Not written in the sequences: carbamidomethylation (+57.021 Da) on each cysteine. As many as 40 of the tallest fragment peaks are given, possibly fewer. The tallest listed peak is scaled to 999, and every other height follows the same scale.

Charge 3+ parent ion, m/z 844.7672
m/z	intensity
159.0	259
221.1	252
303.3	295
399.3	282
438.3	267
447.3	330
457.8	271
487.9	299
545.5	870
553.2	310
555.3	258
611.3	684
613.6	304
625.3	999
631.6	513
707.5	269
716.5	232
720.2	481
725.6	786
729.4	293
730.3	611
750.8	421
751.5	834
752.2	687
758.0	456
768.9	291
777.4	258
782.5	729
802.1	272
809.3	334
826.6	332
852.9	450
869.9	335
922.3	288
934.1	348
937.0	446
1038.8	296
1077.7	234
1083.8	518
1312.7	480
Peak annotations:
y3	303.3
y11	1083.8
y12 2+	611.3
y22 3+	802.1
b11	1312.7
b11 3+	438.3
b12 2+	725.6
y4-H2O	399.3
y8-H2O	782.5
b12-H2O 2+	716.5
immonium W	159.0
Best hit: EGRDHVVLYGWHPVSQALANAGR - 0.60 / none of these - 0.40
Measured neutral mass: 2531.280 Da

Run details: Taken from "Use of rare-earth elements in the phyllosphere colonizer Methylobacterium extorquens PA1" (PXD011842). Organism(s): Methylorubrum extorquens PA1. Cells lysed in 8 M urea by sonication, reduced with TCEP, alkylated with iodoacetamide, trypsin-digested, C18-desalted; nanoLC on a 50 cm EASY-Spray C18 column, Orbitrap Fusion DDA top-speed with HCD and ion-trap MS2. Recorded for this sample: strain: PA1; material: bacterial cells. The protease here was trypsin. Recorded with HCD fragmentation (instrument: Orbitrap Fusion). Expect fragment mass errors of up to 0.5 m/z.